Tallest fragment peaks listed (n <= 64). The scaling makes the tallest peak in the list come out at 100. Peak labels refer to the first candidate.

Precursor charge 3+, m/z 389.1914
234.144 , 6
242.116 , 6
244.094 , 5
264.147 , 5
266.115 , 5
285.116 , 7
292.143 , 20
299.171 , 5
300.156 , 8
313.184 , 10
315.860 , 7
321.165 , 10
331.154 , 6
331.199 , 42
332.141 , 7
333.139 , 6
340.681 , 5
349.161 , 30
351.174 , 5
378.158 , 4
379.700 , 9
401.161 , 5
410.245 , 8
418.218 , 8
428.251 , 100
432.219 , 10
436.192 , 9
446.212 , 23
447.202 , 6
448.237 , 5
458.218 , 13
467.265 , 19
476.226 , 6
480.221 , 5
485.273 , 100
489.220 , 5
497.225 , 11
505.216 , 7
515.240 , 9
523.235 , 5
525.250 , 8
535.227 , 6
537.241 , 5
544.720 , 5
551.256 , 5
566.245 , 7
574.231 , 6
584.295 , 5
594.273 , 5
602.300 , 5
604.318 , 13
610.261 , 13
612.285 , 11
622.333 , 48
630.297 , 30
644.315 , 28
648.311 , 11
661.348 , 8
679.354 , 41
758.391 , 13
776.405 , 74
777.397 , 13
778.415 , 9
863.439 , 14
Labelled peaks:
234.144,y2
331.199,y3
428.251,y4
485.273,y5
622.333,y6
679.354,y7
776.405,y8
863.439,y9
432.219,y9^2
313.184,y3-H2O
410.245,y4-H2O
467.265,y5-H2O
604.318,y6-H2O
661.348,y7-H2O
758.391,y8-H2O
379.700,y8-H2O^2
285.116,b3-H2O
242.116,int SPG
292.143,int PGH
349.161,int PGHG
446.212,int PGHGP
Match: [Carbamidomethyl]-ASSSPGHGPPSK, leaning
Measured neutral mass: 1164.552 Da

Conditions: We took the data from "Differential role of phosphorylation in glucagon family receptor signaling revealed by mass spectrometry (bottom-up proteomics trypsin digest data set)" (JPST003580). Biological source: Homo sapiens. Experimental condition: strain: FreeStyle 293-F; material: cells; treatment: glucagon (1-29); dose: 1 µM; time: 10 min. Protease for the digest: trypsin.